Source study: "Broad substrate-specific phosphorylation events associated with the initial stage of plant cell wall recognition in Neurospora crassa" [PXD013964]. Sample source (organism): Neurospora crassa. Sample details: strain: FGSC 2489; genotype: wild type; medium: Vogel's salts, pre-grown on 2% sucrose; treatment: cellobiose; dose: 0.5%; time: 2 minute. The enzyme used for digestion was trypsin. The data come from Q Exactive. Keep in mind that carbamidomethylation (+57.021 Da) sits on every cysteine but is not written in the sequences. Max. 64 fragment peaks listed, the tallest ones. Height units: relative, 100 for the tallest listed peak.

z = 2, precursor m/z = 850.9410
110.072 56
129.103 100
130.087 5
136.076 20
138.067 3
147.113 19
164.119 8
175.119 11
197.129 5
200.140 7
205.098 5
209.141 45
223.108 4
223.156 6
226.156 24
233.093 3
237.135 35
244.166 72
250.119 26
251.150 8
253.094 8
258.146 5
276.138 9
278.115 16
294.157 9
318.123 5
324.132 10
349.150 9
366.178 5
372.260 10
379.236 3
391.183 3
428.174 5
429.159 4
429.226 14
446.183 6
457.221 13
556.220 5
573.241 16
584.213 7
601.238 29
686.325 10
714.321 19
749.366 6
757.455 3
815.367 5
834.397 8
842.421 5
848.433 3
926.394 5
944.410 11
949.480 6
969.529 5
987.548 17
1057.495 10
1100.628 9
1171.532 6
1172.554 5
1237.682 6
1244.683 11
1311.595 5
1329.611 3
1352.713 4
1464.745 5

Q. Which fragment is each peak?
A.
147.113,y1
244.166,y2
372.260,y3
757.455,y7
379.236,y7(2+)
987.548,y9
1100.628,y10
1237.682,y11
1352.713,y12
278.115,b2
349.150,b3
601.238,b5
714.321,b6
815.367,b7
944.410,b8
1057.495,b9
1171.532,b10
1329.611,b12
129.103,y1-H2O
130.087,y1-NH3
226.156,y2-H2O
969.529,y9-H2O
584.213,b5-NH3
926.394,b8-H2O
1311.595,b12-H2O
250.119,a2
573.241,a5
686.325,a6
842.421,precursor-NH3(2+)
200.140,int. AK
223.156,int. HI-CO
251.150,int. HI
253.094,int. DH
324.132,int. ADH
366.178,int. DHI
110.072,immonium H
136.076,immonium Y

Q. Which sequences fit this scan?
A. NYADHITELNSAKPK
Estimated probability: 90%

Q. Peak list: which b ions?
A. b2, b3, b5, b6, b7, b8, b9, b10 and b12.

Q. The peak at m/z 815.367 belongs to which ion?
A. m/z 815.367 is assigned as b7, that is, the first 7 residues (NYADHIT), charge 1+.